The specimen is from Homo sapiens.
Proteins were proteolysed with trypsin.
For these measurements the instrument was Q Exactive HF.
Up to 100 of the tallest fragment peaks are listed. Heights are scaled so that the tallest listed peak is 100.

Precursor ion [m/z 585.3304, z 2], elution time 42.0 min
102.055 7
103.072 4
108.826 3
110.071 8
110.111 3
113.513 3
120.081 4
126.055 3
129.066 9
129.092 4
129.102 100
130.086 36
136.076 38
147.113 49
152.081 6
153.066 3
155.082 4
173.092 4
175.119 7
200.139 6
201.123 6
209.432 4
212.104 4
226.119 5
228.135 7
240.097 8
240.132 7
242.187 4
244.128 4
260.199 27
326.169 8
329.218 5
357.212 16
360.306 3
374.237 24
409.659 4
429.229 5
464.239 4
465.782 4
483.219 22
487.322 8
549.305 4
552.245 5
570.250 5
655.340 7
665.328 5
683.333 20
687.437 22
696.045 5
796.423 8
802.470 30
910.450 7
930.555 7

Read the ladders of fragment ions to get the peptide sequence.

A precursor at m/z 585.3304 with charge 2+ means a neutral mass of 1168.646 Da.

y ladder from the C-terminus, baseline water + proton = 19.018:
y1 147.113: +128.095 = K
y2 260.199: +113.086 = L/I
y3 374.237: +114.038 = N
y4 487.322: +113.085 = L/I
y6 687.437: +200.115 = possibly L/I + S, or T + V (order not shown)
y7 802.470: +115.033 = D
y8 930.555: +128.085 = K
Intact peptide (MH+) less the final y ion: 239.10 = a gap that this step does not resolve

b ions, from the N-terminus, starting at a proton (1.007):
b(n) 240.097: +239.090 = a gap that this step does not resolve
b(n) 483.219: +243.122 = possibly D + K, or R + S (order not shown)
b(n) 570.250: +87.031 = S
b(n) 683.333: +113.083 = L/I
b(n) 796.423: +113.090 = L/I
b(n) 910.450: +114.027 = N
The gap from the last b ion to the whole peptide (MH+, less water) is 241.19, which corresponds to possibly K + L/I (order not shown)

These steps get as far as {239.090}KDSLLNLK, leaving the gaps open. Each L may be isoleucine.

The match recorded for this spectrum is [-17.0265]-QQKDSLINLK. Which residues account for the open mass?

The gap of 239.090 is [-17.0265]-QQ, calculated 239.091.
Total: 1168.645 Da calculated, 1168.646 Da from the precursor.

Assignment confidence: almost certain
Peak identities: 129.10 [y(1)-H2O] | 147.11 [y(1)] | 130.09 [y(1)-NH3] | 802.47 [y(7)] | 260.20 [y(2)] | 374.24 [y(3)] | 687.44 [y(6)] | 483.22 [b(4)] | 683.33 [b(6)] | 357.21 [y(3)-NH3] | 487.32 [y(4)] | 240.10 [b(2)] | 796.42 [b(7)] | 228.14 [internal-IN] | 910.45 [b(8)] | 655.34 [a(6)] | 930.56 [y(8)] | 200.14 [internal-IN-CO] | 201.12 [internal-SL] | 665.33 [b(6)-H2O] | 552.25 [b(5)-H2O] | 570.25 [b(5)] | 465.78 [y(8)^2] | 244.13 [internal-KD] | 242.19 [y(2)-H2O] | 212.10 [a(2)]